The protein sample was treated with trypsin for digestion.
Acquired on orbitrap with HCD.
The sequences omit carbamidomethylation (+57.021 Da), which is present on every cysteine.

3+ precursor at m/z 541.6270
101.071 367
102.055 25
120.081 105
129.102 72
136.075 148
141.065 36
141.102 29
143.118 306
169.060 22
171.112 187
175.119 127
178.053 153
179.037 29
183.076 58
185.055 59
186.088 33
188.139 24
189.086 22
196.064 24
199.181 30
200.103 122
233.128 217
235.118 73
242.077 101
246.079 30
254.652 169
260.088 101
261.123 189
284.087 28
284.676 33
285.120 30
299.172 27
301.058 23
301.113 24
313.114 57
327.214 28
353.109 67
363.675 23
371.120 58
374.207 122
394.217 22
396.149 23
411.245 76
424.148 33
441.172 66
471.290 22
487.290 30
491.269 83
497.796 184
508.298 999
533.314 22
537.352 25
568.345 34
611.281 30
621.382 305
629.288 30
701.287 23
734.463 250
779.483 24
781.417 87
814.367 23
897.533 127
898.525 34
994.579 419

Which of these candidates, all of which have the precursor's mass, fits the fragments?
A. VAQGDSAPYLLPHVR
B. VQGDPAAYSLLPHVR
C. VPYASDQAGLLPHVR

Candidate A: VAQGDSAPYLLPHVR.

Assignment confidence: 99%
Assigned peaks:
175.119,y1
411.245,y3
508.298,y4
254.652,y4++
621.382,y5
734.463,y6
897.533,y7
994.579,y8
497.796,y8++
533.314,y9++
171.112,b2
299.172,b3
629.288,b7
394.217,y3-NH3
491.269,y4-NH3
611.281,b7-H2O
143.118,a2
186.088,internal QG
200.103,internal AQ
233.128,internal PY-CO
235.118,internal PH
242.077,internal GDS-H2O
260.088,internal GDS
261.123,internal PY
301.113,internal QGD
374.207,internal PYL
487.290,internal PYLL
101.071,Imm-Q
136.075,Imm-Y